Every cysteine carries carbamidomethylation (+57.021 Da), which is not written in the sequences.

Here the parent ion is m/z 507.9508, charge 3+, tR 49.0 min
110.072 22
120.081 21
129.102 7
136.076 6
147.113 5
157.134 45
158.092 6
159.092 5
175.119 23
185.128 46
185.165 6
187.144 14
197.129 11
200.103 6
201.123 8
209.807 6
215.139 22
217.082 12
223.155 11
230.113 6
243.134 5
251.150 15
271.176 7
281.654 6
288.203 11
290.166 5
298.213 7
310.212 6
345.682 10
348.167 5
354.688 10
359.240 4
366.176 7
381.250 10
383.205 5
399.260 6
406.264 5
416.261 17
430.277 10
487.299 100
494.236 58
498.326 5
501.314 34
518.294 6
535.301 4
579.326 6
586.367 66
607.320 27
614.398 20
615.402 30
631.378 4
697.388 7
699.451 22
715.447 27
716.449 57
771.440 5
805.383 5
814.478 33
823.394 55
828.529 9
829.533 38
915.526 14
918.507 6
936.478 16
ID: HIDQITDLVAQIR
Match confidence: 0.99
Molecular formula: C66H112N20O21; Explained intensity: 56%; Bonds covered: 11 of 12; Protein: Thymidylate synthase (thyA, Q0K889); Protein's organism: Cupriavidus necator
Fragment ions: [(175.119, "y1"), (288.203, "y2"), (416.261, "y3"), (487.299, "y4"), (586.367, "y5"), (699.451, "y6"), (814.478, "y7"), (915.526, "y8"), (251.150, "b2"), (366.176, "b3"), (494.236, "b4"), (607.320, "b5"), (354.688, "b6²⁺"), (823.394, "b7"), (936.478, "b8"), (158.092, "y1-NH3"), (271.176, "y2-NH3"), (348.167, "b3-H2O"), (345.682, "b6-H2O²⁺"), (805.383, "b7-H2O"), (223.155, "a2"), (579.326, "a5"), (187.144, "int IT-CO"), (197.129, "int IT-H2O"), (200.103, "int AQ"), (215.139, "int IT"), (217.082, "int TD"), (110.072, "Imm-H")]
Apparently also in the isolation window: ALLTIAAAIR, charge 2, m/z 506.83; its peaks: b2 185.128, b3 298.213, y3 359.240, b4 399.260, y4 430.277, y5 501.314, y6 614.398, y7 715.447, y8 828.529

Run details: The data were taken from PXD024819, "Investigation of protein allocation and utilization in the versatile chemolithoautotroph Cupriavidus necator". The origin of the sample is Cupriavidus necator H16. Experimental condition: strain: H16 (DSM 428); genome: GCA_000009285.2; material: whole cells; setting: chemostat steady state; medium: minimal medium, ammonium limitation (fructose carbon source); dilution rate: 0.20 per hour. Peptides were produced with trypsin as the protease. The measurements used Q Exactive HF as the mass spectrometer and HCD for fragmentation.